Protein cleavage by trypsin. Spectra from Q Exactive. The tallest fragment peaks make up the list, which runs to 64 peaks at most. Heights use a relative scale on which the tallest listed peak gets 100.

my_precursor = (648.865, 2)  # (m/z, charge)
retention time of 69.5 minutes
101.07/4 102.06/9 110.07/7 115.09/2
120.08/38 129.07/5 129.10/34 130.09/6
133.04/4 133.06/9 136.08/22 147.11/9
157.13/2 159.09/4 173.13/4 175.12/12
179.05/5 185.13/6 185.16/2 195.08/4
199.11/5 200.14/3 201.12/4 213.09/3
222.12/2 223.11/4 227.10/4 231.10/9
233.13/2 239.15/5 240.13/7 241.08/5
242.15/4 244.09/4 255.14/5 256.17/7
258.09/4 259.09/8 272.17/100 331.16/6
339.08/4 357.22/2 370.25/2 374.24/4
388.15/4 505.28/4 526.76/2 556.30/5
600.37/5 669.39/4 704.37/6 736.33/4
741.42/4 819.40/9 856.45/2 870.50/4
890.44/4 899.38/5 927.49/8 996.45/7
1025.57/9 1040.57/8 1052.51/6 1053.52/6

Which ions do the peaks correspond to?
y1 +R = 175.12, y2 +P = 272.17, y7 = 741.42, y8 +D = 856.45, y9 +A = 927.49, y10 +I = 1040.57, b3 +KQI = 370.25, b5 +AD = 556.30, b6 +L = 669.39, b10 = 1025.57, y2-17 = 255.14, b2-18 = 239.15, b2-17 = 240.13, int. IGA = 242.15, int. GAD = 244.09, Q immonium = 101.07

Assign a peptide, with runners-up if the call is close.
KQIADLIGADPR
Match confidence: very strong